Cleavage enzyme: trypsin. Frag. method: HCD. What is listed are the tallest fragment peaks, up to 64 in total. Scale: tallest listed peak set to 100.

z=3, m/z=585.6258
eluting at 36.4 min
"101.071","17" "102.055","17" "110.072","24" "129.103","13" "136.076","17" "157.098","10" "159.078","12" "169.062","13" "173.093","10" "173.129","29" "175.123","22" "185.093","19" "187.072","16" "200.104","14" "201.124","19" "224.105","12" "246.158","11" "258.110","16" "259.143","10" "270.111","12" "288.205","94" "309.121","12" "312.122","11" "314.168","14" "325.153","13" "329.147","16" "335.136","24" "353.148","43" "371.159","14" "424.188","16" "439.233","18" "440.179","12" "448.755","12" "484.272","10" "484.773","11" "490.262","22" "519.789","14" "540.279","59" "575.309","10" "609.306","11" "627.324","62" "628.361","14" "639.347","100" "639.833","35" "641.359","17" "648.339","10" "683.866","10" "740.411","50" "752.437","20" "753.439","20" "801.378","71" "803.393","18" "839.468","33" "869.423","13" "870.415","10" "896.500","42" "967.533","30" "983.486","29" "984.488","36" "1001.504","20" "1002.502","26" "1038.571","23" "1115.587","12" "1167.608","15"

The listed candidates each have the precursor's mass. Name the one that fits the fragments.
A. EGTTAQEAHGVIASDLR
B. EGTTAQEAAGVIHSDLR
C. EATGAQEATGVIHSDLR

B, i.e. EGTTAQEAAGVIHSDLR.

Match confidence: fairly confident
Ions assigned: 288.205 (y2), 490.262 (y4), 627.324 (y5), 314.168 (y5^2), 740.411 (y6), 839.468 (y7), 896.500 (y8), 448.755 (y8^2), 967.533 (y9), 484.272 (y9^2), 1038.571 (y10), 519.789 (y10^2), 1167.608 (y11), 648.339 (y12^2), 683.866 (y13^2), 187.072 (b2), 609.306 (y5-H2O), 575.309 (y11-H2O^2), 639.833 (y12-NH3^2), 169.062 (b2-H2O), 270.111 (b3-H2O), 371.159 (b4-H2O), 102.055 (a1), 159.078 (a2), 129.103 (GV-CO internal), 157.098 (GV internal), 173.093 (TA internal), 200.104 (AQ internal), 258.110 (QE internal), 329.147 (AQE internal), 101.071 (immonium Q), 110.072 (immonium H), 484.773 (y9^2+i)